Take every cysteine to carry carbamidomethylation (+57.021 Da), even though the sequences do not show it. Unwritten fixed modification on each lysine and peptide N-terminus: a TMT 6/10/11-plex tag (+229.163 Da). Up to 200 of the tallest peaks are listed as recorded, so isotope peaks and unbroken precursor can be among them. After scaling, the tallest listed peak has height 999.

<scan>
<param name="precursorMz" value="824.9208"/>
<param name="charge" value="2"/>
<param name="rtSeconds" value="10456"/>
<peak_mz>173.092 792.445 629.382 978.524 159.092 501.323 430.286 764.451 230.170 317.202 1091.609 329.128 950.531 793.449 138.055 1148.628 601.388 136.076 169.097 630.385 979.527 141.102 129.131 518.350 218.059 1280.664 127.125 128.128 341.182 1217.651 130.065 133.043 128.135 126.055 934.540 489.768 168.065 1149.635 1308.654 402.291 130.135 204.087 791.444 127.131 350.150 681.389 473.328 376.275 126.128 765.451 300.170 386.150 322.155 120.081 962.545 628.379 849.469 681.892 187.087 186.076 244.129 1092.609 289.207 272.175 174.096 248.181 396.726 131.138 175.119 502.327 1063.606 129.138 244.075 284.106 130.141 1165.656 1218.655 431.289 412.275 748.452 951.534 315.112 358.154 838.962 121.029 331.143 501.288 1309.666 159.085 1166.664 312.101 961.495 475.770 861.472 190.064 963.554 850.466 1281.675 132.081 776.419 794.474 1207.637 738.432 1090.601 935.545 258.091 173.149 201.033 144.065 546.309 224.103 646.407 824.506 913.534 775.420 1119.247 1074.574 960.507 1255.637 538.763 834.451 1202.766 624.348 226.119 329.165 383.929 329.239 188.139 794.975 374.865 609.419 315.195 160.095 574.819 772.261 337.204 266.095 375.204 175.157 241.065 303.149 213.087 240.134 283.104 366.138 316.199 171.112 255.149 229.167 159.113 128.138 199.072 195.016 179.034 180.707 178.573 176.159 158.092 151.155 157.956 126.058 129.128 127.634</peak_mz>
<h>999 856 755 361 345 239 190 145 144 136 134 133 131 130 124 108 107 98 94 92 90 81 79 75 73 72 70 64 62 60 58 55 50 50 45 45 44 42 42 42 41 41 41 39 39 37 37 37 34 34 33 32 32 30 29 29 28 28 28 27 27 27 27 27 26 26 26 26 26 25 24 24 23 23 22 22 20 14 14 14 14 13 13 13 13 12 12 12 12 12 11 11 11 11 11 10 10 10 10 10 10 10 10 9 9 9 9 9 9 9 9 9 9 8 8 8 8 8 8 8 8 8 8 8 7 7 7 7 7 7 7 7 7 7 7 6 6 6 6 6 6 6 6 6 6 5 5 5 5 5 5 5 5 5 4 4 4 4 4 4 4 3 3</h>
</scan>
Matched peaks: y2 at 173.092 | b5 at 792.445 | b4 at 629.382 | b6 at 978.524 | imm. W at 159.092 | b3 at 501.323 | b2 at 430.286 | a5 at 764.451 | tag ion at 230.170 | b1 at 317.202 | b7 at 1091.609 | internal-CPA at 329.128 | a6 at 950.531 | b5 13C at 793.449 | b8 at 1148.628 | a4 at 601.388 | imm. Y at 136.076 | internal-PA at 169.097 | b4 13C at 630.385 | b6 13C at 979.527 | internal-PA-CO at 141.102 | reporter at 129.131 | internal-GC at 218.059 | a9 at 1280.664 | reporter at 127.125 | reporter at 128.128 | y4 at 341.182 | imm. C(cam) at 133.043 | reporter at 128.135 | b8 13C at 1149.635 | b9 at 1308.654 | a2 at 402.291 | reporter at 130.135 | reporter at 127.131 | internal-YW at 350.150 | a3 at 473.328 | reporter at 126.128 | a5 13C at 765.451 | internal-WL at 300.170 | internal-GCPA at 386.150 | internal-YW-CO at 322.155 | y3 at 244.129 | b7 13C at 1092.609 | a1 at 289.207 | internal-WL-CO at 272.175 | y2 13C at 174.096 | reporter at 131.138 | b3 13C at 502.327 | reporter at 129.138 | reporter at 130.141 | b2 13C at 431.289 | b2-H2O at 412.275 | a6 13C at 951.534 | internal-GCP at 315.112 | internal-LGC at 331.143 | b9 13C at 1309.666 | b6-NH3 at 961.495 | internal-GC-CO at 190.064 | a9 13C at 1281.675 | internal-CP at 258.091 | b5-NH3 at 775.420 | b7-NH3 at 1074.574 | b6-H2O at 960.507 | y3-H2O at 226.119 | imm. W 13C at 160.095 | internal-LG at 171.112 | reporter at 128.138 | reporter at 129.128
Proposed sequence: SIAQYWLGCPAPG, probability 0.99
Modified residues: only the fixed ones
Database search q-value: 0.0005
Protein: Vitronectin (VTN, P04004)
Position in protein: 464-476
Taxon: Homo sapiens
Order taken from the database: P12-G13

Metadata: The sample comes from Homo sapiens. Proteogenomic study of lung adenocarcinoma in never-smokers lacking EGFR and ALK alterations, integrating genome, transcriptome and TMT-based proteome and phosphoproteome of tumors and adjacent normal tissue. Tumors were classified into proliferation, immune, angiogenesis and metabolism subgroups with distinct outcomes. Each run is one high-pH fraction of a TMT 10-plex set mixing several patients' samples. Sample details: material: lung tissue; clinical group: never-smoker lung adenocarcinoma without EGFR or ALK alteration; extract: tryptic peptides, high-pH reversed-phase fraction, global proteome; fraction: 22. Peptides were generated by digestion with trypsin. Data were collected with HCD fragmentation on Q Exactive.